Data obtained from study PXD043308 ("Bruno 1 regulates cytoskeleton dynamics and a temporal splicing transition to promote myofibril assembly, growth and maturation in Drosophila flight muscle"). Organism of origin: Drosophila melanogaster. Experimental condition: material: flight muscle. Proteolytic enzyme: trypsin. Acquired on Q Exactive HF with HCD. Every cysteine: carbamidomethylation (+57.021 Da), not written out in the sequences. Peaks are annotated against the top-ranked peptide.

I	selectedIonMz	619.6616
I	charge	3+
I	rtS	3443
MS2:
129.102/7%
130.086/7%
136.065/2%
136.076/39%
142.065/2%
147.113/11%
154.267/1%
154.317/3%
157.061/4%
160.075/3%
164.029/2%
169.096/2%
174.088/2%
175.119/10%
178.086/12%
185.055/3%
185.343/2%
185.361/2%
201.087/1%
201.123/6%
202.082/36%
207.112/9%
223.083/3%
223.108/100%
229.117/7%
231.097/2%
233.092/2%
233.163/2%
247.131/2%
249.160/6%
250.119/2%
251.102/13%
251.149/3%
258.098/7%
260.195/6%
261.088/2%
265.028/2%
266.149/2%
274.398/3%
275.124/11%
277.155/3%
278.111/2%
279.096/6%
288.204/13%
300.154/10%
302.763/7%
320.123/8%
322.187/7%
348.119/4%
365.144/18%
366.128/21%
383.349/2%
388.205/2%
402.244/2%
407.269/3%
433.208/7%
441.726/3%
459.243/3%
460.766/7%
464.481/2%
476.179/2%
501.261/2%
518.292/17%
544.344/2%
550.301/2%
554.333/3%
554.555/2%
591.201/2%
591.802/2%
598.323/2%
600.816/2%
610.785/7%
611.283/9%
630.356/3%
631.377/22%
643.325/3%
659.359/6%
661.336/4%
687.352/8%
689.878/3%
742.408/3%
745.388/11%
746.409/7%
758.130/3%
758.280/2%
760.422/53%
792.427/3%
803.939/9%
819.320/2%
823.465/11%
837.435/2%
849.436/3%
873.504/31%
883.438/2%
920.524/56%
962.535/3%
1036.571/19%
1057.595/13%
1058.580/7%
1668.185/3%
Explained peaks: 129.10 y1-H2O, 130.09 y1-NH3, 136.08 Y immonium, 147.11 y1, 223.11 a2, 233.09 b2-H2O, 251.10 b2, 260.20 y2, 266.15 internal PPA, 300.15 internal DLA, 322.19 internal AIH, 348.12 b3-H2O, 366.13 b3, 407.27 y3, 459.24 internal AIHH, 460.77 y8++, 554.33 y4, 643.33 b12-H2O++, 661.34 internal PPATFF, 689.88 y12++, 803.94 y14++, 823.47 y7, 920.52 y8, 1057.60 y9
Assignment: SYDLAIHHPPATFFLK (very high)
Mods: none | Formula: C90H129N21O22 | Theoretical neutral mass: 1855.9621 Da | Precursor mass error: +0.5 ppm | Cleavages seen: 10 of 15 | Protein's organism: Drosophila melanogaster | Measured neutral mass: 1855.963 Da | Order taken from the database: S1-Y2, A5-H7, P10-T12